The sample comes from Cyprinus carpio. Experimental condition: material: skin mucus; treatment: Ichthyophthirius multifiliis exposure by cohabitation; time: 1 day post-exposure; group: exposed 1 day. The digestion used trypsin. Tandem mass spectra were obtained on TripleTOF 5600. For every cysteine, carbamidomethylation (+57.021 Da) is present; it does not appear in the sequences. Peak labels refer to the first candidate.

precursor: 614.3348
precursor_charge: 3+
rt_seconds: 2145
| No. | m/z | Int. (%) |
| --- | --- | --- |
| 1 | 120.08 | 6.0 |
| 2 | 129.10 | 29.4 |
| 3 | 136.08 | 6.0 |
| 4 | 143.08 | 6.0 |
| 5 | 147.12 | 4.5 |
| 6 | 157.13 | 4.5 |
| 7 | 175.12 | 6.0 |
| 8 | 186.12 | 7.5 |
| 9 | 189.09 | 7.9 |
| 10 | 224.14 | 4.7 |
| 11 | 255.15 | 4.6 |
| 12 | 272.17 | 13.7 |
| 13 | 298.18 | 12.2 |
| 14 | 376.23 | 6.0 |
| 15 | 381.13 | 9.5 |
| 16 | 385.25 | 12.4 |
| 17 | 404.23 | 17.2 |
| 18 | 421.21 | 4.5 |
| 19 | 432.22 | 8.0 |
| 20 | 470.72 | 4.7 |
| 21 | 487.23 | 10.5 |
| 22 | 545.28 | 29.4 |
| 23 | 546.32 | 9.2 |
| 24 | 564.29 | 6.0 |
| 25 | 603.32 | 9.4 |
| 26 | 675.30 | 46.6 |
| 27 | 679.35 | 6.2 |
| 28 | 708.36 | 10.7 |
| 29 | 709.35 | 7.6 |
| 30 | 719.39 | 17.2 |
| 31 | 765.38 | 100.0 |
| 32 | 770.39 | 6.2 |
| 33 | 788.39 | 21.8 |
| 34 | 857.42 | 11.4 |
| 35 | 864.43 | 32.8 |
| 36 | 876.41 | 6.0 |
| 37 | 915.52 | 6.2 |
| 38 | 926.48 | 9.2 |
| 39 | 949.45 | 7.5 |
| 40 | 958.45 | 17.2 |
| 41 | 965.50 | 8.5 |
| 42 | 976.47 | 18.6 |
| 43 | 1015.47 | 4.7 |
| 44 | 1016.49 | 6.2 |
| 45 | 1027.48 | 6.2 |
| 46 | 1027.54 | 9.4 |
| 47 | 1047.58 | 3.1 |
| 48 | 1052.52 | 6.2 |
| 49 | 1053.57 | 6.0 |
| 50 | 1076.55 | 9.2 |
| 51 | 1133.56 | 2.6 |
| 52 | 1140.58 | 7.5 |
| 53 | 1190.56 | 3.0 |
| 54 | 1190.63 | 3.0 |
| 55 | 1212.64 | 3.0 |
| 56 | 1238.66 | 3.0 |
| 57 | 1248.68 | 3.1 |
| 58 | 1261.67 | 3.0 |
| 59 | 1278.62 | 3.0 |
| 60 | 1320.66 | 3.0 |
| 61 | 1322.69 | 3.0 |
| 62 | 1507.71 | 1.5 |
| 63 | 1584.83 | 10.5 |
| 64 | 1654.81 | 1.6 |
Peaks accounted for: 546.32 y5; 926.48 y8; 1140.58 y10; 719.39 y13++; 1584.83 y14; 404.23 b4; 915.52 b9; 129.10 y1-H2O; 1322.69 y12-H2O; 1278.62 b12-NH3; 376.23 a4; 120.08 immonium F
Peptide: AGKFPSLLTHNENLATK [probable, 90%]
Modified residues: none
Precursor mass error: -0.9 ppm
Explained intensity: 18%
Backbone bonds with an ion: 5 of 16
Observed mass: 1839.983 Da
Order taken from the database: A1-K3, P5-L7, L8-T9, H10-E12, N13-K17